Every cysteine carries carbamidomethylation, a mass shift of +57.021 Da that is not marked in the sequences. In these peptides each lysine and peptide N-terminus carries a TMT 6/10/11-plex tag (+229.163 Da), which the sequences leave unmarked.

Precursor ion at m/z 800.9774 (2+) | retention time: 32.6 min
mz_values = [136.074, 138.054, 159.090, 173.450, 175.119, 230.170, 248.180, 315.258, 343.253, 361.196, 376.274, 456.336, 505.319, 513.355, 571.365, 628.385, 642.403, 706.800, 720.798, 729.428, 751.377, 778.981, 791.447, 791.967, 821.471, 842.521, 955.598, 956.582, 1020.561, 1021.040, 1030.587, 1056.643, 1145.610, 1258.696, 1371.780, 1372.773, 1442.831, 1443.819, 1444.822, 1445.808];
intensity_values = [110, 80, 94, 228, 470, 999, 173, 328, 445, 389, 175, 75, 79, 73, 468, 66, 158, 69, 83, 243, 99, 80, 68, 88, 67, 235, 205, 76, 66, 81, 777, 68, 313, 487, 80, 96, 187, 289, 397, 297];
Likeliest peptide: IIDGTLLTQIER (confident)
Calculated mass: 1599.9399 Da
Intensity explained: 59%
Bonds covered: 9 of 11
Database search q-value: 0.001
Protein match: Coatomer subunit gamma (At4g34450, Q0WW26)
Protein positions: 133-144
Organism: Arabidopsis thaliana
Stretches of unproven order: Q9-E11
Identified fragments:
y1: 175.119
tag ion: 230.170
a1: 315.258
b1: 343.253
b2: 456.336
b3: 571.365
b4: 628.385
b5: 729.428
precursor-H2O 2+: 791.967
b6: 842.521
b7: 955.598
y9: 1030.587
b8: 1056.643
y10: 1145.610
y11: 1258.696

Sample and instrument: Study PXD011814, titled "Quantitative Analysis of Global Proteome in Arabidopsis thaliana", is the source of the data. Source organism: Arabidopsis thaliana. Conditions of this sample: material: seedling. Protein digestion was performed with trypsin. Mass spectrometer Q Exactive, fragmentation HCD.